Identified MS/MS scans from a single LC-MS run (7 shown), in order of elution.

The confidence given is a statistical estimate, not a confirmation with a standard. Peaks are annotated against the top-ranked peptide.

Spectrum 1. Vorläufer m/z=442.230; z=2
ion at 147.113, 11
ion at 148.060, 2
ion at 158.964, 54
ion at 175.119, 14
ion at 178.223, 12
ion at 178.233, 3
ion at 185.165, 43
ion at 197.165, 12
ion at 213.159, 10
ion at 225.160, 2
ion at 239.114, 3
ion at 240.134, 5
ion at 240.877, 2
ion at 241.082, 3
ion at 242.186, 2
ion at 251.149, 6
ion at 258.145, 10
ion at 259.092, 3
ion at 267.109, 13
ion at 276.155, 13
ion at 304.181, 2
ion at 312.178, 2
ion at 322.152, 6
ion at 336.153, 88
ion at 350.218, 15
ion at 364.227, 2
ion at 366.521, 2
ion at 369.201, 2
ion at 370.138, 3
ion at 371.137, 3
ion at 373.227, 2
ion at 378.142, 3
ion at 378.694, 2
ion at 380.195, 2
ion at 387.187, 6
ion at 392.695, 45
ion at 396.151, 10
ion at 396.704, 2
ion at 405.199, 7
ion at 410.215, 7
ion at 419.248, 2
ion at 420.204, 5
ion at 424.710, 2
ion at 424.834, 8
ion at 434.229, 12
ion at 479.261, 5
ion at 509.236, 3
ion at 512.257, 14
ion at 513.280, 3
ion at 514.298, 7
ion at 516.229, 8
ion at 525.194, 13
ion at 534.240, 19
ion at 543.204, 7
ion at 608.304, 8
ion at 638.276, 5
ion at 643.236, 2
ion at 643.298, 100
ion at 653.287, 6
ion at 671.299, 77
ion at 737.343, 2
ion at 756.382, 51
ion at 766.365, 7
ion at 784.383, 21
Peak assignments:
147.11 y1
185.17 a2
213.16 b2
239.11 HE-CO internal
240.13 b4^2+
241.08 EE-H2O internal
251.15 LH internal
258.15 y2-H2O
259.09 EE internal
267.11 HE internal
276.16 y2
336.15 y5^2+
350.22 b3
378.14 HEE-H2O internal
380.20 LHE internal
387.19 y3-H2O
392.70 y6^2+
396.15 HEE internal
405.20 y3
479.26 b4
509.24 LHEE internal
516.23 y4-H2O
525.19 HEEE internal
534.24 y4
608.30 b5
653.29 y5-H2O
671.30 y5
737.34 b6
766.37 y6-H2O
784.38 y6
Proposed peptide: VLHEEEK (prob. 99%)
Chemical formula: C38H62N10O14; Species: Mus musculus

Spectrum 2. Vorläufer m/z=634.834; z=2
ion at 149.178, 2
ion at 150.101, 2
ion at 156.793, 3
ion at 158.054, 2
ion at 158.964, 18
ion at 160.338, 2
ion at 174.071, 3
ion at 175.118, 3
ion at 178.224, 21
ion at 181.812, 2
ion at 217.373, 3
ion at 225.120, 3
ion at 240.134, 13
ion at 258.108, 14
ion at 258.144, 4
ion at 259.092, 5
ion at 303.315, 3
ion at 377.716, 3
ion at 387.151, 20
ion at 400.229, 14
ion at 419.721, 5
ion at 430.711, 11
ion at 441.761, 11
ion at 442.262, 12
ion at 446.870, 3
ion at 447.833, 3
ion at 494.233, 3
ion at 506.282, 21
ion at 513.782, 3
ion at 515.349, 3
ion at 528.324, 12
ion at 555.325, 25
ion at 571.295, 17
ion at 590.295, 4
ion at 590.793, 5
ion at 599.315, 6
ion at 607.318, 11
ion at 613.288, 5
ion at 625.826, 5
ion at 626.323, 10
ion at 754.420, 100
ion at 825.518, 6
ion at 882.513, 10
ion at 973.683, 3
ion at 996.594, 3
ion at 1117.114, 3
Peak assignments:
175.12 y1
240.13 EK-H2O internal
258.11 b3
258.14 EK internal
259.09 EE internal
377.72 y6^2+
387.15 b4
400.23 y3
441.76 y7^2+
442.26 y7^2+ isotope
506.28 y8^2+
528.32 y4
599.32 y10^2+
625.83 prec-H2O^2+
626.32 prec-NH3^2+
754.42 y6
882.51 y7
Proposed peptide: AGEEKPEKPQR (prob. 99%)
Chemical formula: C53H89N17O19; Species: Mus musculus

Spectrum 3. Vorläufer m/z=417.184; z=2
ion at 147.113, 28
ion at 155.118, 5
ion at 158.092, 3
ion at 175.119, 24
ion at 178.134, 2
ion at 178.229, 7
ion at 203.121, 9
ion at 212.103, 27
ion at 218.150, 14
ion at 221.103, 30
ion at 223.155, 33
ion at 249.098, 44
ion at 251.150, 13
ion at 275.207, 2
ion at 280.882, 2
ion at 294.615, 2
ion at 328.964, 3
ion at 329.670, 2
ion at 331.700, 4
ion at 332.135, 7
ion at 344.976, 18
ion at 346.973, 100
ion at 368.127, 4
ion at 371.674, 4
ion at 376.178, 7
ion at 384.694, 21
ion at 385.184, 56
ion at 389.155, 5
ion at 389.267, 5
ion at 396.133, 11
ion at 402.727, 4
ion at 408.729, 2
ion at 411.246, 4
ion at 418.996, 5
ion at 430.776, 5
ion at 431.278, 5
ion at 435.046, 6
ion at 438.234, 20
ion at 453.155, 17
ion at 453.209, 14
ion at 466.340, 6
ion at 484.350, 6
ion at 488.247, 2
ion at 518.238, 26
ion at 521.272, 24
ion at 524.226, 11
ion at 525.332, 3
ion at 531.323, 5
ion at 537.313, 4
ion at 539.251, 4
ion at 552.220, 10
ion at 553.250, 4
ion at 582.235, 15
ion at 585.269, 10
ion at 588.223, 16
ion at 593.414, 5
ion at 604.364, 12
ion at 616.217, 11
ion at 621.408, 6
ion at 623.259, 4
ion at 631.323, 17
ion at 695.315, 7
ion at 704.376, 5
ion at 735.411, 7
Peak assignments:
147.11 y1
218.15 y2
221.10 a2
249.10 b2
332.14 b3-CH4SO
368.13 M[Oxidation]GY internal
385.18 prec-CH4SO^2+
389.16 b4-CH4SO
396.13 b3
438.23 y4
453.16 b4
521.27 y5-CH4SO
552.22 b5-CH4SO
585.27 y5
588.22 a5
616.22 b5
623.26 b6-CH4SO
Proposed peptide: [Gln->pyro-Glu]-QHM[Oxidation]GYAK (prob. 99%)
Chemical formula: C36H52N10O11S; Species: Mus musculus

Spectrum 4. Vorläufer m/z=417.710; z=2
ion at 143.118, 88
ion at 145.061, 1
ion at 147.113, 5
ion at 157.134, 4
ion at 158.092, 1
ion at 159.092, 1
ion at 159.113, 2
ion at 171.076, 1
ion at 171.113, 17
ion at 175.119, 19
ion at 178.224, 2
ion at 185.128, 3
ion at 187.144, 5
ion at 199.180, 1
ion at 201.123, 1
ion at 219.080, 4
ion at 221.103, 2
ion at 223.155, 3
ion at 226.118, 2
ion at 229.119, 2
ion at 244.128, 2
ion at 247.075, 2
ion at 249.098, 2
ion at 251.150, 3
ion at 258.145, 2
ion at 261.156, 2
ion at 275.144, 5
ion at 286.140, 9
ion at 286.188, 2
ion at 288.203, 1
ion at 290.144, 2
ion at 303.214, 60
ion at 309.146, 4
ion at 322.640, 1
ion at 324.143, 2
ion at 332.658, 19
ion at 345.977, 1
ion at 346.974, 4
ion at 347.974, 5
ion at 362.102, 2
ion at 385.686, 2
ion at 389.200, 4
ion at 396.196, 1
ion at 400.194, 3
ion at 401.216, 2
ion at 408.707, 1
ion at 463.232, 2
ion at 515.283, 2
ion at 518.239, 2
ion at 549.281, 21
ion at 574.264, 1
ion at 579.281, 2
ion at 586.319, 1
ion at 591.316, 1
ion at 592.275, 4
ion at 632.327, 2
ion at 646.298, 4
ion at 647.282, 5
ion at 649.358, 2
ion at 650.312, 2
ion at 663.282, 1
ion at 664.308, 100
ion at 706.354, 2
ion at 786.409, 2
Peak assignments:
143.12 a2
158.09 y1-NH3
171.11 b2
175.12 y1
201.12 ID-CO internal
219.08 DM-CO internal
229.12 ID internal
244.13 DK internal
247.08 DM internal
258.15 a3
275.14 y4^2+
286.14 b3
286.19 y2-NH3
303.21 y2
324.14 y5-NH3^2+
332.66 y5^2+
362.10 DMD internal
389.20 y6^2+
401.22 y3-NH3
408.71 prec-H2O^2+
549.28 y4
646.30 y5-H2O
647.28 y5-NH3
664.31 y5
Proposed peptide: GIDMDKR (prob. 90%)
Chemical formula: C33H59N11O12S; Species: Mus musculus

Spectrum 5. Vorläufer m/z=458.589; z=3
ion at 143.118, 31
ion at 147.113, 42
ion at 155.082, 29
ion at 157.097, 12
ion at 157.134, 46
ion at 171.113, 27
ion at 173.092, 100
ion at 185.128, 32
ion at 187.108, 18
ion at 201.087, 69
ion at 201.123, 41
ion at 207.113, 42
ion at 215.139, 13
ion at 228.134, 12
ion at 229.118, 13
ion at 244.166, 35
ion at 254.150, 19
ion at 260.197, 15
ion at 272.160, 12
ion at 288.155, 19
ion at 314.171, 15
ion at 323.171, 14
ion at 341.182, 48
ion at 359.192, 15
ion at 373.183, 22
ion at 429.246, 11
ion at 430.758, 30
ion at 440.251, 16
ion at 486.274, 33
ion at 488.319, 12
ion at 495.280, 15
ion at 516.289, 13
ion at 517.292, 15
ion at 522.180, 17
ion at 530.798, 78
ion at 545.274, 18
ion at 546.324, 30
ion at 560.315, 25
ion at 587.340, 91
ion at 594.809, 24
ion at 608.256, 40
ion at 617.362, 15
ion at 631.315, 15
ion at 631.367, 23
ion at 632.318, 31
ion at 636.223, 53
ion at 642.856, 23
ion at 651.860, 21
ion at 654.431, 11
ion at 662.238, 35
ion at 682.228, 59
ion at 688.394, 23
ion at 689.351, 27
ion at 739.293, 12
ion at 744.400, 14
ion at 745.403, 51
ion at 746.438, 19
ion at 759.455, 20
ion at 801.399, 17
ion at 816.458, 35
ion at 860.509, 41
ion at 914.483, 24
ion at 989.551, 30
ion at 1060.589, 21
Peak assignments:
147.11 y1
173.09 a2
201.09 b2
260.20 y2
314.17 b3
341.18 ETK-H2O internal
359.19 ETK internal
430.76 y7^2+
486.27 y8-H2O^2+
495.28 y8^2+
530.80 y9^2+
587.34 y10^2+
631.37 y5
642.86 y11-H2O^2+
651.86 y11^2+
759.46 y6
860.51 y7
989.55 y8
1060.59 y9
Proposed peptide: AELAETKEELIK (prob. 99%)
Chemical formula: C60H104N14O22; Species: Mus musculus
Probably mixed in: RSEC[Methylthio]NMC[Methylthio]NTPK, 3+, precursor 458.84. Ions: y2 244.17, b3 373.18, b4 522.18, y5 608.26, b5 636.22, y6 739.29

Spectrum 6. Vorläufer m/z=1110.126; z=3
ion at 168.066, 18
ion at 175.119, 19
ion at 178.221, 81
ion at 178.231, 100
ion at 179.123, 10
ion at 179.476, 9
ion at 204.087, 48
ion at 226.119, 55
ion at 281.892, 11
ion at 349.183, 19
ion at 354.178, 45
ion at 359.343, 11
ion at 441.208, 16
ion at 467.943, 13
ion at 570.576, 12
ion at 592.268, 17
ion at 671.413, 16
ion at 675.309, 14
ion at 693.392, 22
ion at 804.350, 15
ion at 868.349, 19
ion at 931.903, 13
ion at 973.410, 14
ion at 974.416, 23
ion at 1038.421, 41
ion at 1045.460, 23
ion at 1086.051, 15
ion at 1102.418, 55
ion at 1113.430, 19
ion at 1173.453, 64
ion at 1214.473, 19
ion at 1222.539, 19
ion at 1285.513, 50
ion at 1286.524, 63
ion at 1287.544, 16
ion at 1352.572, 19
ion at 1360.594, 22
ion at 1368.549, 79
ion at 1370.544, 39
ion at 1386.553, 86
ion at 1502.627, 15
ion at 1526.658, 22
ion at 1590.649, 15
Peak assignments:
175.12 y1
226.12 PQ internal
349.18 y3
354.18 PQQ internal
441.21 PQQS internal
592.27 y5
675.31 y6-CH4SO
804.35 y7-CH4SO
868.35 y7
1038.42 y9-CH4SO
1102.42 y9
1113.43 b10
1173.45 y10
1214.47 b11
1222.54 y11-CH4SO
1285.51 b12
1286.52 y11
1368.55 b13-H2O
1386.55 b13
1502.63 y13
Proposed peptide: SMANEANHEETATPQQSSELASM[Oxidation]EM[Oxidation]NESSR (prob. 90%)
Chemical formula: C128H206N40O58S3; Species: Mus musculus

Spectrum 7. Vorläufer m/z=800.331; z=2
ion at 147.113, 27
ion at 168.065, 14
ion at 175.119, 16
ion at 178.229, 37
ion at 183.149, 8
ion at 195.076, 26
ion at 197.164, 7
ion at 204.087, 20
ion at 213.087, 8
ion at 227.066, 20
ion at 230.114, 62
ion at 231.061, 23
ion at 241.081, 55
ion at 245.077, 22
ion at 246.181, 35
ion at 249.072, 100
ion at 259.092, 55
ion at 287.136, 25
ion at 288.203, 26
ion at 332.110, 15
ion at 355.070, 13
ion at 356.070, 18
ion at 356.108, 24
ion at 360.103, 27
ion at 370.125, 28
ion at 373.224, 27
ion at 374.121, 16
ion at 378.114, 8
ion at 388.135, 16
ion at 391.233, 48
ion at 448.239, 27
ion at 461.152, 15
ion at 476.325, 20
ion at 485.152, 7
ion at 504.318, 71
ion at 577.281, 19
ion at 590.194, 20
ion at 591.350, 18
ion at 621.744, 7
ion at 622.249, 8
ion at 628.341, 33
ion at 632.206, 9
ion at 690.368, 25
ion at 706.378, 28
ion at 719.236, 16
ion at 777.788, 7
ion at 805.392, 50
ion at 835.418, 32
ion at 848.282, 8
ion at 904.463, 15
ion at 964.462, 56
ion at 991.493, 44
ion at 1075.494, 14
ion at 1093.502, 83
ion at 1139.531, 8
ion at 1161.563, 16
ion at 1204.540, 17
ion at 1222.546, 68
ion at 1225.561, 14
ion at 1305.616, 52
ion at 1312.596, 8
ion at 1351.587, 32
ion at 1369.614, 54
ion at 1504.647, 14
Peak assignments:
231.06 y2-H2O
249.07 y2
332.11 SDE internal
356.11 DEE-H2O internal
360.10 y3-H2O
370.13 EEE-H2O internal
373.22 b3-H2O
374.12 DEE internal
378.11 y3
388.14 EEE internal
391.23 b3
461.15 SDEE internal
476.33 a4
504.32 b4
591.35 b5
706.38 b6
835.42 b7
964.46 b8
1075.49 b9-H2O
1093.50 b9
1204.54 b10-H2O
1222.55 b10
1351.59 b11
Proposed peptide: KYVISDEEEEEDD (prob. 99%)
Chemical formula: C66H98N14O32; Species: Mus musculus
Probably mixed in: TQGSSM[Oxidation]SVDLESDVK, 2+, precursor 799.86. Ions: y1 147.11, b2 230.11, y2 246.18, b3 287.14, y4 448.24, y5 577.28, y6 690.37, y7 805.39, y8 904.46, y9 991.49, y11 1225.56, y12 1312.60, y13 1369.61

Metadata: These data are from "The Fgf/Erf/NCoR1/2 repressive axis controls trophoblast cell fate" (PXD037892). The origin of the sample is Mus musculus. The sample: strain: TSGFP trophoblast stem cell line; material: trophoblast stem cells; genotype: Tbl1x-3xFlag overexpression; treatment: PD0325901; dose: 3 µM; extract: anti-FLAG co-immunoprecipitation of nuclear extract, on-bead digest; method: Orbitrap Fusion Lumos. Digested with trypsin. These are HCD spectra.